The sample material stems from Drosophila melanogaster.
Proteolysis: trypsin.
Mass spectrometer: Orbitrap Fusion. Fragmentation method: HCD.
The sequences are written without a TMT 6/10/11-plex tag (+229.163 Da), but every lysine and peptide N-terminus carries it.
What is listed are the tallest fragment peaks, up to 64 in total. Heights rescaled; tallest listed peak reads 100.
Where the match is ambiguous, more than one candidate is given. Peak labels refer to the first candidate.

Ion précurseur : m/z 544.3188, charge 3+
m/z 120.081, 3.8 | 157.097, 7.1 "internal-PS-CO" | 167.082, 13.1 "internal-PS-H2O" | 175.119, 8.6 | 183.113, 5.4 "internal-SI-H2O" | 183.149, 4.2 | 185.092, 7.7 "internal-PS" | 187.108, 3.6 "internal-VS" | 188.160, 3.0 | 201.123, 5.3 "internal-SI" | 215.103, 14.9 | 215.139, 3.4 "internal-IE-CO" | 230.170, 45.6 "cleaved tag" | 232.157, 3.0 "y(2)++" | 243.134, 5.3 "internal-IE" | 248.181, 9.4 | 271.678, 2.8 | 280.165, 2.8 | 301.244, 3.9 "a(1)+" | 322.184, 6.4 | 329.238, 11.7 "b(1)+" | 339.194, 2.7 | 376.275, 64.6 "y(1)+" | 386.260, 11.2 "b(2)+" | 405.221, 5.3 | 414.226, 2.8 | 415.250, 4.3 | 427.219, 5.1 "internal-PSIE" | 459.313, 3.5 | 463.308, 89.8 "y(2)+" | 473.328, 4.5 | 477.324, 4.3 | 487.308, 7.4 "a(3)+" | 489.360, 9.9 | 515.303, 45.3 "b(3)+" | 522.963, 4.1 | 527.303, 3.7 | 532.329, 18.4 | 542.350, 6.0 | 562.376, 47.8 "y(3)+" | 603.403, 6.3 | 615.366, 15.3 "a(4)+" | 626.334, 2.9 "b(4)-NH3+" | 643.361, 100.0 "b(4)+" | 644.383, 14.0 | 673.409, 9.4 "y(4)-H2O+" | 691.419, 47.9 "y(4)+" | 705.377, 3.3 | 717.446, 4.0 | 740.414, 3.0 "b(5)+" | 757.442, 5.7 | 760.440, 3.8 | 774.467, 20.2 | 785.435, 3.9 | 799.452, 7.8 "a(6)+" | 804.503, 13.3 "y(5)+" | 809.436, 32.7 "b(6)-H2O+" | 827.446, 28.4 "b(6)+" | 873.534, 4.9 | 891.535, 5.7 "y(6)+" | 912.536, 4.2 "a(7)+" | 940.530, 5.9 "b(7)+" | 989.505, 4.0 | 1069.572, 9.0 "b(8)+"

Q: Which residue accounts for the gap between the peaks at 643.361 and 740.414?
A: The residue matching the gap of 97.053 is proline (P), residue mass 97.053.

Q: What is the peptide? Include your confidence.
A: VGEQPSIEVSK - secure, 99%